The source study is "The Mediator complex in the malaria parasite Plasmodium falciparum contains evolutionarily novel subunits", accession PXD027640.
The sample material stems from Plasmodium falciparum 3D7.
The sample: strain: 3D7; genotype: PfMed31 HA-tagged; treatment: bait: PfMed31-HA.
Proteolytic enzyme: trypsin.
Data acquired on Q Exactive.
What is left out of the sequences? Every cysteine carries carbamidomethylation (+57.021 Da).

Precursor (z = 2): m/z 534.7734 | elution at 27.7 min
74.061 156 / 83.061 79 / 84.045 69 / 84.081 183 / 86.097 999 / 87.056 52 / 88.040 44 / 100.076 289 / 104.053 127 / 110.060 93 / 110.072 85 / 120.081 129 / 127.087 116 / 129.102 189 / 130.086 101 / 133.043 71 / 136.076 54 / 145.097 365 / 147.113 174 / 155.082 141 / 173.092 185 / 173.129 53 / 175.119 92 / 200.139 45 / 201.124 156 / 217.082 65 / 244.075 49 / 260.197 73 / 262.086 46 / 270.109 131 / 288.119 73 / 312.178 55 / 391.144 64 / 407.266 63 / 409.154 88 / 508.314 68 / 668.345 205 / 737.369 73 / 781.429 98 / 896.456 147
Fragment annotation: [(147.113, "y1"), (260.197, "y2"), (407.266, "y3"), (508.314, "y4"), (668.345, "y5"), (781.429, "y6"), (896.456, "y7"), (173.092, "b2"), (288.119, "b3"), (129.102, "y1-H2O"), (130.086, "y1-NH3"), (155.082, "b2-H2O"), (270.109, "b3-H2O"), (145.097, "a2"), (217.082, "int. TD"), (244.075, "int. CT-H2O"), (262.086, "int. CT"), (391.144, "int. CTF-H2O"), (409.154, "int. CTF"), (74.061, "immonium T"), (84.081, "immonium K-NH3"), (86.097, "immonium L/I"), (88.040, "immonium D"), (120.081, "immonium F"), (133.043, "immonium C(cam)")]
Putative peptide: ATDICTFIK
Confidence: 0.99
Competing matches: n/a
Mods: only the fixed ones
Monoisotopic mass: 1067.5321 Da
Error: +0.1 ppm
Share of listed intensity explained: 73%
Bond coverage: 7 of 8
Protein match: Putative rRNA methyltransferase (PF3D7_1354300, Q8IDF8)
Observed mass: 1067.532 Da
Order taken from the database: A1-T2